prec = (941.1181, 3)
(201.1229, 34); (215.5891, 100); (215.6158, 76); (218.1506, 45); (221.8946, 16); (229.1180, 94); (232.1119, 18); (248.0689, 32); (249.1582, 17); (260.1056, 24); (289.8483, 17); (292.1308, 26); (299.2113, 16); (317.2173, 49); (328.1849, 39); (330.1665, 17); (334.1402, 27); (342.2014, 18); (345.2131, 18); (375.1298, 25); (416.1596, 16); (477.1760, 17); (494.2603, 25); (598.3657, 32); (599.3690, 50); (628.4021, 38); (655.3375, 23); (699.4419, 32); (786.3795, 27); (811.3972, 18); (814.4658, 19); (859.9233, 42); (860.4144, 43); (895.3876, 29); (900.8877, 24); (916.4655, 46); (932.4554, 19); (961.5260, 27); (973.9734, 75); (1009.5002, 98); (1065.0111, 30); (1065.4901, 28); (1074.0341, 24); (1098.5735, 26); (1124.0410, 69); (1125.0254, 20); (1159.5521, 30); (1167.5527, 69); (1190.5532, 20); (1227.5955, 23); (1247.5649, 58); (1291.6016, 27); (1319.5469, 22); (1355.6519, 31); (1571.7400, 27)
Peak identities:
y18++	1009.50
b2+	229.12
y17++	973.97
y20++	1124.04
y21++	1167.55
y22++	1247.56
y3+	317.22
y16++	916.47
y2+	218.15
y15++	859.92
b3+	328.18
y6+	628.40
a2+	201.12
internal-C(cam)S	248.07
y7+	699.44
y19-NH3++	1065.01
y14++	786.38
y14+	1571.74
internal-FDA	334.14
y9+	961.53
y10+	1098.57
internal-DVC(cam)	375.13
internal-VC(cam)	260.11
y8+	814.47
internal-VC(cam)-CO	232.11
internal-C(cam)STQ	477.18
Suggested sequence: IDVC(cam)STQADLFSEQEHFDAPTIVAK
How sure: 0.99
Close rivals: none
Modified residues: carbamidomethylation on C4
Formula: C123H189N31O43S
Share of listed intensity explained: 57%
Bond coverage: 16 of 24
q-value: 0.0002
Order taken from the database: I1-D2, T6-Q7, S12-E15, P20-I22, A24-K25

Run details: The digest was prepared with trypsin. MS2 spectra: HCD, acquired on Q Exactive HF-X.